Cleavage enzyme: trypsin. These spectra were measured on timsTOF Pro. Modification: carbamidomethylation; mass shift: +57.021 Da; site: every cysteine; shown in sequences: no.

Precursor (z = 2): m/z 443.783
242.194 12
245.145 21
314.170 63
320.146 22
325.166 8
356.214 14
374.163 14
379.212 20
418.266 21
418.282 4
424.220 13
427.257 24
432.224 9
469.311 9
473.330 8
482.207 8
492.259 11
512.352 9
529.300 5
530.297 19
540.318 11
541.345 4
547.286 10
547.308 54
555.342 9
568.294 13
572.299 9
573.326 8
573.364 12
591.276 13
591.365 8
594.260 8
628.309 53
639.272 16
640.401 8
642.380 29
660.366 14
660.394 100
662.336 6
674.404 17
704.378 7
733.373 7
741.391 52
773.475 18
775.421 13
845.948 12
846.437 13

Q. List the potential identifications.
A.
  LLLEALKS (prob. 0.99)

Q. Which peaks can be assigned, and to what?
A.
| m/z | ion |
|---|---|
| 660.394 | y6 |
| 314.170 | internal-LEA |
| 547.308 | y5 |
| 642.380 | y6-H2O |
| 427.257 | internal-LLEA |
| 418.266 | y4 |
| 773.475 | y7 |
| 529.300 | y5-H2O |

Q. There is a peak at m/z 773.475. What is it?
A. The identity of the m/z 773.475 peak is y7: the last 7 residues (LLEALKS), charge 1+.

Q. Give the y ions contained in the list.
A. y4, y5, y6 and y7.